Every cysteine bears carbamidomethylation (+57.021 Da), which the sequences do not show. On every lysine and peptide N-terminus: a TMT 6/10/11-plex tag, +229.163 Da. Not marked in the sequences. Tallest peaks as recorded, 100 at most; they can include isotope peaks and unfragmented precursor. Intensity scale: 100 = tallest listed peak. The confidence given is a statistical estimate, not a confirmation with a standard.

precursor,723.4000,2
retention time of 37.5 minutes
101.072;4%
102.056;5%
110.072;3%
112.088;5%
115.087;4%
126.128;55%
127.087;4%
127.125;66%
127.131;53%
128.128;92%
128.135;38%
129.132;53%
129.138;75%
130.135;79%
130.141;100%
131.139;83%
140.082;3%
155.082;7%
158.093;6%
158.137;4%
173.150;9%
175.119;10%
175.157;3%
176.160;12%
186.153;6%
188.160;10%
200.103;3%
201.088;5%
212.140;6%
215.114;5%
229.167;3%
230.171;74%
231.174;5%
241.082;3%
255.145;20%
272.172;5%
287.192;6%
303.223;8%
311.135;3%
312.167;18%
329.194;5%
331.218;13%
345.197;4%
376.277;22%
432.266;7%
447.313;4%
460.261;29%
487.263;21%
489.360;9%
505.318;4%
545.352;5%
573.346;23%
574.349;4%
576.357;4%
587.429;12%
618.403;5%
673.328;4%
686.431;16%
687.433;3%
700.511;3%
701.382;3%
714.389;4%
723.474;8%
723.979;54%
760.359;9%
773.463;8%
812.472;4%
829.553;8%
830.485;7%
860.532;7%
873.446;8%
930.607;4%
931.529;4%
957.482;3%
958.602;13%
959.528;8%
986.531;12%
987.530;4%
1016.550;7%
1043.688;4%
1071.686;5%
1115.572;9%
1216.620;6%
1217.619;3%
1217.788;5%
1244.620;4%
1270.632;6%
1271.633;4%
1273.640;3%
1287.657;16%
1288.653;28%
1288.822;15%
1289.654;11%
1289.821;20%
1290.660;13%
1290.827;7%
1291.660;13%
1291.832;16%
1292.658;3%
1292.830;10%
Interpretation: TELLSGEGTGPR
Confidence in the match: 99%
Modifications: only the fixed ones; Molecular formula: C58[13C]4H105N16[15N]O22; Calculated monoisotopic mass: 1444.7725 Da; Explained intensity: 70%; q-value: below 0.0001; Taxon: Mus musculus; Precursor neutral mass: 1444.785 Da; Residues the ladder does not order: none
Assignments: 102.056 is immonium E | 112.088 is immonium R-NH3 | 126.128 is tag reporter | 127.125 is tag reporter | 127.131 is tag reporter | 128.128 is tag reporter | 128.135 is tag reporter | 129.132 is tag reporter | 129.138 is tag reporter | 130.135 is tag reporter | 130.141 is tag reporter | 131.139 is tag reporter | 158.093 is y1-NH3 | 175.119 is y1 | 230.171 is whole tag | 231.174 is whole tag+i | 255.145 is y2-NH3 | 272.172 is y2 | 303.223 is a1 | 312.167 is y3-NH3 | 329.194 is y3 | 331.218 is b1 | 432.266 is a2 | 460.261 is b2 | 487.263 is y5 | 545.352 is a3 | 573.346 is b3 | 574.349 is b3+i | 673.328 is y7 | 686.431 is b4 | 687.433 is b4+i | 714.389 is parent-H2O²⁺ | 760.359 is y8 | 773.463 is b5 | 812.472 is b6-H2O | 830.485 is b6 | 873.446 is y9 | 931.529 is a7 | 959.528 is b7 | 986.531 is y10 | 987.530 is y10+i | 1016.550 is b8 | 1115.572 is y11

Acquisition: The sample analysed here came from Mus musculus. Sample details: material: skeletal muscle. Proteins were subjected to digestion with trypsin. What were the spectra measured on? Q Exactive HF.